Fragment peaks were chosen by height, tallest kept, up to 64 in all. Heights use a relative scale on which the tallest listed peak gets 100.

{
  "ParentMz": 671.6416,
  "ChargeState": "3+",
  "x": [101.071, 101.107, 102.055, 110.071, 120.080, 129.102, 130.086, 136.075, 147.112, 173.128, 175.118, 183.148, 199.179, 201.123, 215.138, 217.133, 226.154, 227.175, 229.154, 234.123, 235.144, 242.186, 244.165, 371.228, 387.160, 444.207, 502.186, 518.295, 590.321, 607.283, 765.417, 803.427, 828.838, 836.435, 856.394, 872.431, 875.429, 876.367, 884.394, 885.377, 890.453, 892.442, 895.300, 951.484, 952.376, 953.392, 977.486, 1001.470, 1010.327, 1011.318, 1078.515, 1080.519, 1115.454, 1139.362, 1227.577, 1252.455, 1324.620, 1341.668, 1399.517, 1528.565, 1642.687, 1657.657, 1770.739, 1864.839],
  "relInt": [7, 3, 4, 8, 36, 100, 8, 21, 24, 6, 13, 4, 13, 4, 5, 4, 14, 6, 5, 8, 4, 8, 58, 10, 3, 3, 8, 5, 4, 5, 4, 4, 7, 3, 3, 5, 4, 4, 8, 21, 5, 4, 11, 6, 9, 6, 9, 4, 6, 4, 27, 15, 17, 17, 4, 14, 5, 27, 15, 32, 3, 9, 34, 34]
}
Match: LKEFLEDYDDDRDDPK
Reliability: highly likely
Close rivals: none
PTMs: none; Chemical formula: C87H129N21O34; Precursor error: +0.9 ppm; From protein: RNA-binding protein 25 (RBM25, P49756); Protein positions: 496-511; Taxon: Homo sapiens; Measured neutral mass: 2011.903 Da; Order taken from the database: L1-K2, L5-D14
Interpreted peaks:
y1: 147.112
y2: 244.165
y13: 1642.687
b2: 242.186
b3: 371.228
b4: 518.295
b14++: 885.377
y1-H2O: 129.102
y1-NH3: 130.086
y2-H2O: 226.154
b14-H2O++: 876.367
internal DDR: 387.160
internal DDDR: 502.186
imm(K): 101.107
imm(E): 102.055
imm(F): 120.080
imm(Y): 136.075

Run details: Organism of origin: Homo sapiens. Protein digestion was performed with trypsin. Acquired on Q Exactive. Fragments with a clear isotope pattern were recalculated as singly charged ions.